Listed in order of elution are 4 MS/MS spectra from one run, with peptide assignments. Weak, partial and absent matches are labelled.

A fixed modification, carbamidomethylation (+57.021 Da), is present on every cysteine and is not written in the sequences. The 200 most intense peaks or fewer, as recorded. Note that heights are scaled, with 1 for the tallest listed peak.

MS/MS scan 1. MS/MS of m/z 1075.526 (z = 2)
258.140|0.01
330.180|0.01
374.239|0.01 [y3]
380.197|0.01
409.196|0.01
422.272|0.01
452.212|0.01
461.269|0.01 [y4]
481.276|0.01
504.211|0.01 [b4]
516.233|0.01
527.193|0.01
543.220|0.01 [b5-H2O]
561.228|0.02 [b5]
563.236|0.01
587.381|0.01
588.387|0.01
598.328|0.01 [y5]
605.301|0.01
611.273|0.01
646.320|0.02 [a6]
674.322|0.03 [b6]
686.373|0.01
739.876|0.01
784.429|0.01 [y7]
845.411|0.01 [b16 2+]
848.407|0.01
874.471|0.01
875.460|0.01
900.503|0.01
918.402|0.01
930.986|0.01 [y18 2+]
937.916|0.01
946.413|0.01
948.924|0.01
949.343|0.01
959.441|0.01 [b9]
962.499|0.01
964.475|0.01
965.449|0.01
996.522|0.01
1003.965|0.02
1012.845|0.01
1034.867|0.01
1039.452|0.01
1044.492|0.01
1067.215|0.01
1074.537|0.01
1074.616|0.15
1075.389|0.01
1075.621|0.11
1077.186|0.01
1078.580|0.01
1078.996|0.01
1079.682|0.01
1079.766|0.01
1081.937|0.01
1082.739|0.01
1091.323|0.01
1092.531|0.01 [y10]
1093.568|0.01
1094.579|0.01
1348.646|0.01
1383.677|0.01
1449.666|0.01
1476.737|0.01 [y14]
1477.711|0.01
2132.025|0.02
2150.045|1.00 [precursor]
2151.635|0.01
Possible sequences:
1) CELTGIGPMVGHNVSHSNIK (confidence 90%)
Modified residues: only the fixed ones; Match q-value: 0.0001; Protein: Large ribosomal subunit protein bL28 (rpmB, B8H0R5)

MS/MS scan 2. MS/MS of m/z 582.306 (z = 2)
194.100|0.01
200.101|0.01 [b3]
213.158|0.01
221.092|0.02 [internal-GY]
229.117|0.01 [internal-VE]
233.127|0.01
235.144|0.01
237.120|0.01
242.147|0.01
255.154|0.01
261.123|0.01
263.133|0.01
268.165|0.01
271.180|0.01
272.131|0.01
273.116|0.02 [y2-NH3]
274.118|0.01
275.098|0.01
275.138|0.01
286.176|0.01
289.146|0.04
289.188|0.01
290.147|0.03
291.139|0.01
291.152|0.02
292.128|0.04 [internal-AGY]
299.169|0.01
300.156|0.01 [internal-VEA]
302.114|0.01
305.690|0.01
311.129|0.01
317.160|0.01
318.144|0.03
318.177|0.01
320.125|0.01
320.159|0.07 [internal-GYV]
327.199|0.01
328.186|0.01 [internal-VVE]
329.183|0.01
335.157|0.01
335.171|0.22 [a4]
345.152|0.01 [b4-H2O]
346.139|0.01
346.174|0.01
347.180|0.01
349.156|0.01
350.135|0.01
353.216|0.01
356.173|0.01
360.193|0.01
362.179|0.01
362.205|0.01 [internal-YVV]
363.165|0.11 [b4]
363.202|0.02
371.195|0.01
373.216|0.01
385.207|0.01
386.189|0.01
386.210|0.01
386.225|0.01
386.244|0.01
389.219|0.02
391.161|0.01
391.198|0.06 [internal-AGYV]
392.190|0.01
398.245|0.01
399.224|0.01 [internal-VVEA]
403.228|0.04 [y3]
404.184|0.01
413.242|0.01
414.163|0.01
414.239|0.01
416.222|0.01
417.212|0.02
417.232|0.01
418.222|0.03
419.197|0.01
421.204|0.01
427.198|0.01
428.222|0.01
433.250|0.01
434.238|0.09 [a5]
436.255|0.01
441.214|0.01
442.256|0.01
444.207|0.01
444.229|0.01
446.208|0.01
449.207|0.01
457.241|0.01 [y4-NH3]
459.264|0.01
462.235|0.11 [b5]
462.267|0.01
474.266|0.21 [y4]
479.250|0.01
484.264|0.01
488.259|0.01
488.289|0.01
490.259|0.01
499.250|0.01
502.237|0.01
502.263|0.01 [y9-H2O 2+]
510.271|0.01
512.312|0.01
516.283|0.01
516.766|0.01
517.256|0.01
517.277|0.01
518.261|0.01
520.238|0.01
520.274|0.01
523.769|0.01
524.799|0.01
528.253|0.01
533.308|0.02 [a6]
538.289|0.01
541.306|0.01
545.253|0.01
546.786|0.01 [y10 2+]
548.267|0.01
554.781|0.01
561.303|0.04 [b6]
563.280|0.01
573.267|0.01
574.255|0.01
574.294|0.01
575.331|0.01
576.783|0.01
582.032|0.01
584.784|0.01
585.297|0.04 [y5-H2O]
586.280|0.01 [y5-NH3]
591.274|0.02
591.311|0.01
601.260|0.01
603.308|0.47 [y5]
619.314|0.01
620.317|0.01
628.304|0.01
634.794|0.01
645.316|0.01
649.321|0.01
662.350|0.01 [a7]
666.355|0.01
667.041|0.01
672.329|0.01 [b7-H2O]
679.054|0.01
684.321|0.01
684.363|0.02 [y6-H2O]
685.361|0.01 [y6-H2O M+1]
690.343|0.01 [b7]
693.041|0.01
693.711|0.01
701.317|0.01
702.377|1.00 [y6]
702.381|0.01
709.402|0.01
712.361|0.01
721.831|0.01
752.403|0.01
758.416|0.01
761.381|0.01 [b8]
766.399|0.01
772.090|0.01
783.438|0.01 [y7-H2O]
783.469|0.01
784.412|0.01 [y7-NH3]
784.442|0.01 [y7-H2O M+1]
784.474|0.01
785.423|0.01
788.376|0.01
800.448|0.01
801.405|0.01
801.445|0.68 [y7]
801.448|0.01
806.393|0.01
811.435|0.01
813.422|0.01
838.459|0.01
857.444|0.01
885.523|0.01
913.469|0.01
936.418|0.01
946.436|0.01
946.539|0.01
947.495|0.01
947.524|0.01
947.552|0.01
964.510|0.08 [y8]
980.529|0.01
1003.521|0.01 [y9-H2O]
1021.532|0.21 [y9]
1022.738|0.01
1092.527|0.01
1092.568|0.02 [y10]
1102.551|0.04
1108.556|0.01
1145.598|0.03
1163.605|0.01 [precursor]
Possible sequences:
1) AAGYVVEAIDR (confidence 99%)
Modified residues: none; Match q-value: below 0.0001; Protein: YbjN domain-containing protein (CCNA_00867, A0A0H3C5S4)

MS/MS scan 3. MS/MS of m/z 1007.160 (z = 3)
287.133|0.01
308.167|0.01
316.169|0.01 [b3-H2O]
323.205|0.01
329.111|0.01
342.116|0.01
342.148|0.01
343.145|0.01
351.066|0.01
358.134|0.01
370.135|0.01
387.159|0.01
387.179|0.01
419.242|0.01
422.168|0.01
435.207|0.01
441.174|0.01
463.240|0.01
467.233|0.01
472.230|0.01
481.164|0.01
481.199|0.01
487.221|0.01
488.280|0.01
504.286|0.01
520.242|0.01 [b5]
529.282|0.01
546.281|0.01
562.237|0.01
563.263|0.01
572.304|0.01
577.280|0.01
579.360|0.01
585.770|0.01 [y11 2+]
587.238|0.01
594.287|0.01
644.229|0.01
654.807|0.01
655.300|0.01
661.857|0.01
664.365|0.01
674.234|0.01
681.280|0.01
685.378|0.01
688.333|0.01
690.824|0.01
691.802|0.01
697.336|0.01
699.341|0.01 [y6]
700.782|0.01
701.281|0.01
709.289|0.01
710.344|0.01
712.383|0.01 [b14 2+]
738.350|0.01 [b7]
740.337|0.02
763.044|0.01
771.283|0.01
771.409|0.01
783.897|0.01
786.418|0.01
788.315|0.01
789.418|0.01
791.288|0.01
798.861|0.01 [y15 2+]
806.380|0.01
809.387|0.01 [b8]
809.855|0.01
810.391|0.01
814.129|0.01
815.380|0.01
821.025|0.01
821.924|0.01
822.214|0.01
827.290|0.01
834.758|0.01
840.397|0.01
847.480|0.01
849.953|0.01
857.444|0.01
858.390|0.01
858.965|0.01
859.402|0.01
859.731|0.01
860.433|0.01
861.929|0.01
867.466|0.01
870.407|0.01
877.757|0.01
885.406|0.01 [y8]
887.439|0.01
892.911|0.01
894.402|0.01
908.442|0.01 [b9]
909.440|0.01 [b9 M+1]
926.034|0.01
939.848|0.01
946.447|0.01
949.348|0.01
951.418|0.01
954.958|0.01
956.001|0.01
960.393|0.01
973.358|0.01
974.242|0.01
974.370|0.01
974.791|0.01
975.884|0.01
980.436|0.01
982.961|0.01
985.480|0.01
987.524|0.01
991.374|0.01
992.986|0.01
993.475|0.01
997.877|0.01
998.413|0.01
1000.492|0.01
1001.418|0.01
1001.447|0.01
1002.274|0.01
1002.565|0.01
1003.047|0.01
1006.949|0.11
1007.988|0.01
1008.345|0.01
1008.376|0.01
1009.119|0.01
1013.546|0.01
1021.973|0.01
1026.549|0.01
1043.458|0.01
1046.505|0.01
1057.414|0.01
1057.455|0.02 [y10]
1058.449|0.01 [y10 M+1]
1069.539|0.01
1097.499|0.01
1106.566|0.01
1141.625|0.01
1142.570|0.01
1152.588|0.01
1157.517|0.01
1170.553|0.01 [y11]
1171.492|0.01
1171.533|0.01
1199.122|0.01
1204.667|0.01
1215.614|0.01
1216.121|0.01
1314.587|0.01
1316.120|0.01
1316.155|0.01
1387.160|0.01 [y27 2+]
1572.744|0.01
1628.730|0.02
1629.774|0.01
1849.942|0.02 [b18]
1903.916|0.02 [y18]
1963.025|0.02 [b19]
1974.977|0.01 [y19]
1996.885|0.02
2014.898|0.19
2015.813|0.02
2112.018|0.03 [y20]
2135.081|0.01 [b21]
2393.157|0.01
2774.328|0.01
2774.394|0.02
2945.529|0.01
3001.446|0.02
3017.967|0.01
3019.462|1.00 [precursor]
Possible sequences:
1) VFSGEAFAVHAPLPFAAHLGDEGAANHMR (confidence 60%)

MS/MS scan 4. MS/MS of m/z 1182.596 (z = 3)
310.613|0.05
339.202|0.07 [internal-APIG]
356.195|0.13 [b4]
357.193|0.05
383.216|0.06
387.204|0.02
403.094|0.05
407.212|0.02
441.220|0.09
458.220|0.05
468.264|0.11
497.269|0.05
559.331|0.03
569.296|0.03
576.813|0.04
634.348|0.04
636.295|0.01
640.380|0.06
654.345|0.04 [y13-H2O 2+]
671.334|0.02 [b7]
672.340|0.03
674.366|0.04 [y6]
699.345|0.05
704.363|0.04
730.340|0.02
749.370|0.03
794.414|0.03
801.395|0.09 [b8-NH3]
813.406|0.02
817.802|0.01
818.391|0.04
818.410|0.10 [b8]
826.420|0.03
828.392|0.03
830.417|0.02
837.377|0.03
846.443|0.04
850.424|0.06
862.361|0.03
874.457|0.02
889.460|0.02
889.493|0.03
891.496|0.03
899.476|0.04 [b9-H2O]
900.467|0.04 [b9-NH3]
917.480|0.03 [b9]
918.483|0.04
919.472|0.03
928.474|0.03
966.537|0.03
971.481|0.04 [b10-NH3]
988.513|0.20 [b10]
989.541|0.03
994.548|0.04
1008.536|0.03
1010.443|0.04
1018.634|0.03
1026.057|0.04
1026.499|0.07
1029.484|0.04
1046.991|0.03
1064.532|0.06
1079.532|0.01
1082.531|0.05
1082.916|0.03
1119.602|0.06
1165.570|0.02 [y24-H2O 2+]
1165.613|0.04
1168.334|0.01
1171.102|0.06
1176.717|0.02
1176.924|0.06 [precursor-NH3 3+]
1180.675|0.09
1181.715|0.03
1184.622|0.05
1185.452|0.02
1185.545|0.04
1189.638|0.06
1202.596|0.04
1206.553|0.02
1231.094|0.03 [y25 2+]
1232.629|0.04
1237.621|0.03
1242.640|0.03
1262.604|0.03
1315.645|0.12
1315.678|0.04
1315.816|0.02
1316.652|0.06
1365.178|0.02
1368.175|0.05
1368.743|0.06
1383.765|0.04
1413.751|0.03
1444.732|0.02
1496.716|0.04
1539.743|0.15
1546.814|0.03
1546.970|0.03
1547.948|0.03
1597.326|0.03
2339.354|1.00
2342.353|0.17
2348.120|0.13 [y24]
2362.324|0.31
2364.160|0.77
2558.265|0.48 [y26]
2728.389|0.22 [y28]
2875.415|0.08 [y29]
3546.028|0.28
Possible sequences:
1) ANVALSDFVAPIGQGADYVGGFAVTAGHGEDEIVAK (confidence 60%)

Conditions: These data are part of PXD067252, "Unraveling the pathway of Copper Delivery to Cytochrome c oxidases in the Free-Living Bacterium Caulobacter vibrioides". The sample was sourced from Caulobacter vibrioides NA1000. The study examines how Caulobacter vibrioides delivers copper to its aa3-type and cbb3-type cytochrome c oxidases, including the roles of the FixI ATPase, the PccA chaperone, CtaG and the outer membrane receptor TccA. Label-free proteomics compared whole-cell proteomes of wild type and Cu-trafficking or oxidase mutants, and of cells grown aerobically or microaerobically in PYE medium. Digestion of the proteins employed trypsin. Source instrument: timsTOF Pro.